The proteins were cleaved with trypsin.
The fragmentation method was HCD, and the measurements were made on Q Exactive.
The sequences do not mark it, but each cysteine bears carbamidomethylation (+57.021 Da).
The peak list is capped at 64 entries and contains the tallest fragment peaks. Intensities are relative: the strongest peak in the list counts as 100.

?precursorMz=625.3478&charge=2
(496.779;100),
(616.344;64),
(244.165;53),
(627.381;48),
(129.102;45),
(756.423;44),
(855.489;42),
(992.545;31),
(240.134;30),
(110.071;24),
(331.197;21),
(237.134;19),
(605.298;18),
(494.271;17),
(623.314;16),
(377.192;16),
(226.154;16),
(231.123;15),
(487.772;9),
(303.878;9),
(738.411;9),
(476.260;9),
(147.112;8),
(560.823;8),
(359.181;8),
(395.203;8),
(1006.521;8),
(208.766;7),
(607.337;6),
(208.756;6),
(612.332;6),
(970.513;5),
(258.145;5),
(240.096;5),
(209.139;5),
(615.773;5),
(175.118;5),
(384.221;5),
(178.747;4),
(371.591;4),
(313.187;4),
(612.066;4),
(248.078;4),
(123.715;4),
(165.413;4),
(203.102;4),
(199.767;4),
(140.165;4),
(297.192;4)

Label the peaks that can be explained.
147.112: y1
244.165: y2
331.197: y3
627.381: y6
756.423: y7
855.489: y8
992.545: y9
496.779: y9^2
560.823: y10^2
258.145: b2
395.203: b3
494.271: b4
623.314: b5
1006.521: b9
129.102: y1-H2O
226.154: y2-H2O
313.187: y3-H2O
738.411: y7-H2O
487.772: y9-H2O^2
240.134: b2-H2O
377.192: b3-H2O
476.260: b4-H2O
605.298: b5-H2O
616.344: precursor-H2O^2
209.139: internal HV-CO
237.134: internal HV
297.192: internal PAK
384.221: internal PAKS
110.071: immonium H

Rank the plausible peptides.
EKHVEPAKSPK
Est. probability: 99%